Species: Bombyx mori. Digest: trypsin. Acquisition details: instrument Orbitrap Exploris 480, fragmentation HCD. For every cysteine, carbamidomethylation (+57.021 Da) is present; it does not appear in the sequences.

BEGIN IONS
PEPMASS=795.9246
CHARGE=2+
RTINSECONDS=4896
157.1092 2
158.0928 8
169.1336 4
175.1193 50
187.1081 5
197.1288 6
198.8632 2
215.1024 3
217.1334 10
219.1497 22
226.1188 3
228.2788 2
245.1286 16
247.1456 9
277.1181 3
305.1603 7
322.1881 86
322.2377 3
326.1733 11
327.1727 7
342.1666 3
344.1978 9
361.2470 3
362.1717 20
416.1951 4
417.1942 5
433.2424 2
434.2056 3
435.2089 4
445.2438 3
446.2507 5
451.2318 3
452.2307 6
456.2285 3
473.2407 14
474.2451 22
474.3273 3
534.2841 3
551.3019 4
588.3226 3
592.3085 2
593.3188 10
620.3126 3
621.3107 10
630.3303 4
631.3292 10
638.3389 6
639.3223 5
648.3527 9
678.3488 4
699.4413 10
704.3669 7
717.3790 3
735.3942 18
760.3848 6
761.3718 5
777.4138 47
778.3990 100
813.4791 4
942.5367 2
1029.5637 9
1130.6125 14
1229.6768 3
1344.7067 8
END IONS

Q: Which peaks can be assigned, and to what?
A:
y3 +TLK 361.2470
y4 +L 474.3273
y6 +PQ 699.4413
y7 +N 813.4791
y8 +E 942.5367
y9 +S 1029.5637
y10 +T 1130.6125
y11 +V 1229.6768
y12 +D 1344.7067
b2 +FV 247.1456
b3 +D 362.1717
a2 219.1497

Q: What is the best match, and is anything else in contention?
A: FVDVTSENPQLTLK [confident, 99%]

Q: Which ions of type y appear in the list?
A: y3, y4, y6, y7, y8, y9, y10, y11 and y12.

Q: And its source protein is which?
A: Laminin subunit alpha (A0A8R2LYW9), residues 3055 to 3068.

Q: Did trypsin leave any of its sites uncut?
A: No missed cleavages.

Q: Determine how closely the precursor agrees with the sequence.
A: Calculation gives m/z 795.9223, hence an error of +2.9 ppm.